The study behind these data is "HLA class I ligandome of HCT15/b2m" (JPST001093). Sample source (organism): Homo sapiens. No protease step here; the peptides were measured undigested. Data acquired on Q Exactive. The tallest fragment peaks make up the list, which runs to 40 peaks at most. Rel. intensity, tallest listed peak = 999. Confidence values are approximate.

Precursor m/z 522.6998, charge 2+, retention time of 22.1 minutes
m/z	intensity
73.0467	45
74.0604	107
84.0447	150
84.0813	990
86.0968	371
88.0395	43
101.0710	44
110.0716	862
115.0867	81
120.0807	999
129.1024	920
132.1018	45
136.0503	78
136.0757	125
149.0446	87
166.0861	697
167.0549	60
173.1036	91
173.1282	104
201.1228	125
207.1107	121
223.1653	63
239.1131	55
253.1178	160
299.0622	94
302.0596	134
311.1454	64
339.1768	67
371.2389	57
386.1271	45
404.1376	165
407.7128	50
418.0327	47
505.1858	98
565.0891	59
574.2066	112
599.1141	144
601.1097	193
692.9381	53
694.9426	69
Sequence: CYHTSPCSF
ID confidence: very high, 99%
Formula: C45H61N11O14S2; Mass error: +0.9 ppm; Protein match: Transmembrane protein 69 (TMEM69, Q5SWH9); Species: Homo sapiens; Measured neutral mass: 1043.385 Da; Order not shown by the fragments: C1-H3, S5-C7
Fragment matches: 74.0604 immonium T, 110.0716 immonium H, 120.0807 immonium F, 136.0757 immonium Y, 166.0861 y(1), 239.1131 HT internal, 253.1178 y(2), 386.1271 b(3)-H2O, 404.1376 b(3), 505.1858 b(4), 574.2066 b(5)-H2O